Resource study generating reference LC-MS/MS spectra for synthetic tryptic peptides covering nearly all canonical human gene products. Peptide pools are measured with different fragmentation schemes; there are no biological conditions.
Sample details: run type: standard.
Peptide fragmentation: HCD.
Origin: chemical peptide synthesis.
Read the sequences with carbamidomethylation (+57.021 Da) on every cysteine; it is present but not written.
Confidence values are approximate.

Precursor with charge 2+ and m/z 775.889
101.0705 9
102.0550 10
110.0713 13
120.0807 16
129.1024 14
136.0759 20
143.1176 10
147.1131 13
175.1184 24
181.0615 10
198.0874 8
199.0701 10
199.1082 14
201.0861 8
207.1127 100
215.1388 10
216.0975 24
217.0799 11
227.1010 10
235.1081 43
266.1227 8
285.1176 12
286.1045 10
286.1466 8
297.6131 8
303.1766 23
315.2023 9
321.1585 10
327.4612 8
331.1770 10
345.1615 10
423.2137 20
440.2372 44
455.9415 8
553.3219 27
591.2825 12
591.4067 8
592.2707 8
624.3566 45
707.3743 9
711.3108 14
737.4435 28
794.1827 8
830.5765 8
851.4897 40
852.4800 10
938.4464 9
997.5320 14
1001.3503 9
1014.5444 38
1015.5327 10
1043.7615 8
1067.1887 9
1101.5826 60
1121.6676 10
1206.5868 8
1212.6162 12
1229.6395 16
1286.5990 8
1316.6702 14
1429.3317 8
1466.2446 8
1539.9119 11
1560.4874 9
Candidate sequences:
1) SFSQSYNLAIHQR - 99%
Elemental formula: C68H103N21O21; Share of listed intensity explained: 62%
Ions assigned:
y1 175.1184
y2 303.1766
y3 440.2372
y4 553.3219
y5 624.3566
y6 737.4435
y7 851.4897
y8 1014.5444
y9 1101.5826
y10 1229.6395
y11 1316.6702
b2 235.1081
y3-NH3 423.2137
y8-NH3 997.5320
y10-NH3 1212.6162
a2 207.1127
int(SQ-H2O) 198.0874
int(SQ) 216.0975
int(HQ) 266.1227
Q immonium 101.0705
H immonium 110.0713
F immonium 120.0807
Y immonium 136.0759